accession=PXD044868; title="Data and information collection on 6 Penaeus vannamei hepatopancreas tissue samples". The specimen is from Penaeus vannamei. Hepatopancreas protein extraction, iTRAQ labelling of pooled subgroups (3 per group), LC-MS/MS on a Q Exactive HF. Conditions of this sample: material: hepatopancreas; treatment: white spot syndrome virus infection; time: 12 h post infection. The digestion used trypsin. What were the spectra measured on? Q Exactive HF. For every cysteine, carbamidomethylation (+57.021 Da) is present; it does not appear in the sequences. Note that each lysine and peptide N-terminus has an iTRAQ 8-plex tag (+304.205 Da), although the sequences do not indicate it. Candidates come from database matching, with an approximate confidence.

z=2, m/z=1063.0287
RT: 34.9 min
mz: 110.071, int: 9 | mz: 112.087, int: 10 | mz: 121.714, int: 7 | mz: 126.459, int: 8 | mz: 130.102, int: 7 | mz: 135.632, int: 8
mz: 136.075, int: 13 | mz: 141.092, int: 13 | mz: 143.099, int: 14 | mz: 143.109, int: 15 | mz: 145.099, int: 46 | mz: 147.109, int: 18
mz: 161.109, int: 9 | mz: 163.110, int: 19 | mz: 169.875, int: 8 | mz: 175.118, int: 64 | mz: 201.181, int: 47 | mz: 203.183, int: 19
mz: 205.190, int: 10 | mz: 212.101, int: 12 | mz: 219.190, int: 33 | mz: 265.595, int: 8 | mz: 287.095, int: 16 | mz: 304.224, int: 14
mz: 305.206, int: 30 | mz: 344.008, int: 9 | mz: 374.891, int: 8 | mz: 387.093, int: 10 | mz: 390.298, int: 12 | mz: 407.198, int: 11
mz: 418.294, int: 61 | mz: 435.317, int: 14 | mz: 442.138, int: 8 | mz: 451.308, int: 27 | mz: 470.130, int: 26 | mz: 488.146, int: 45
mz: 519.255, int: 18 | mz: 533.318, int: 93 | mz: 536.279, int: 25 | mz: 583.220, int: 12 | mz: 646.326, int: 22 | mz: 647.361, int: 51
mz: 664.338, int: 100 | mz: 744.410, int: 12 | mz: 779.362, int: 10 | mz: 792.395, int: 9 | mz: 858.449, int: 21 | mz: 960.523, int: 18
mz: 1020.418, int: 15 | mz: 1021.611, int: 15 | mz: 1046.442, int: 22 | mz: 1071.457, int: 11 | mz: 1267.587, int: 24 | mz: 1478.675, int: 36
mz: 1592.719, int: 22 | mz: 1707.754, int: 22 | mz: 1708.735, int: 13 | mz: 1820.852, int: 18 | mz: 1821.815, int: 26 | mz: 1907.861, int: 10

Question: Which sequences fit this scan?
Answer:
#1 IDNPNPVYEN[Deamidated]QPYTR: 0.98

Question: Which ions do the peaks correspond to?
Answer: 175.118 y(1); 536.279 y(4); 664.338 y(5); 779.362 y(6); 1071.457 y(8); 1267.587 y(10); 1478.675 y(12); 1592.719 y(13); 1707.754 y(14); 418.294 b(1); 533.318 b(2); 647.361 b(3); 744.410 b(4); 858.449 b(5); 519.255 y(4)-NH3; 646.326 y(5)-H2O; 390.298 a(1); 212.101 internal-NP; 112.087 imm. R-NH3; 136.075 imm. Y

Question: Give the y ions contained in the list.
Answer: y1, y4, y5, y6, y8, y10, y12, y13 and y14.